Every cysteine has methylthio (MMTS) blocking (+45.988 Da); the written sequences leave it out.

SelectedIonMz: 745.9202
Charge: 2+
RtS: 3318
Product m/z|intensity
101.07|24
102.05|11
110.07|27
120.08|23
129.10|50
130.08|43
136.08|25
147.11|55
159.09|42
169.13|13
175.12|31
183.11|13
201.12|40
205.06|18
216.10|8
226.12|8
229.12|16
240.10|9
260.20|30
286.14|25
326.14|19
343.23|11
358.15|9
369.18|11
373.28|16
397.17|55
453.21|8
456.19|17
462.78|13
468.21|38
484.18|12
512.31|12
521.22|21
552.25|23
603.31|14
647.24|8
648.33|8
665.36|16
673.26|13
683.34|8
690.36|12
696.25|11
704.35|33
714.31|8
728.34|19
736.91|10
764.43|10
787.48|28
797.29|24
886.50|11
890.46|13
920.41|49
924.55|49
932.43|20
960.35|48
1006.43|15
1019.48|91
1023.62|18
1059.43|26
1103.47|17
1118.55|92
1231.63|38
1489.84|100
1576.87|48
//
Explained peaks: 1118.55: b11; 1019.48: b10; 147.11: y1; 397.17: b4; 920.41: b9; 924.55: y8; 468.21: b5; 1231.63: b12; 260.20: y2; 110.07: immonium H; 101.07: immonium Q; 326.14: b3; 1023.62: y9; 373.28: y3; 462.78: y8++; 183.11: a2; 512.31: y9++; 369.18: a4; 736.91: p-H2O++
Candidates:
- [-17.0265]-QVDAAVHSEVVLLK, 0.90
Mods: cyclisation to pyroglutamate on the N-terminus; Precursor error: +7.9 ppm; Explained intensity: 40%; Bonds covered: 9 of 13; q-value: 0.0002; Residues whose order the peaks leave open: Q1-D3, H7-E9
Likely co-fragmented peptide: DIGM[+15.9949]VYTEQCDR, charge 2, m/z 746.30; its peaks: 175.12: y1; 229.12: b2; 286.14: b3; 696.25: y5; 797.29: y6; 960.35: y7; 1059.43: y8

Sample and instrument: The sample under study is from Acipenser baerii. The protein sample was treated with trypsin for digestion. Analysis was carried out on Orbitrap Exploris 480.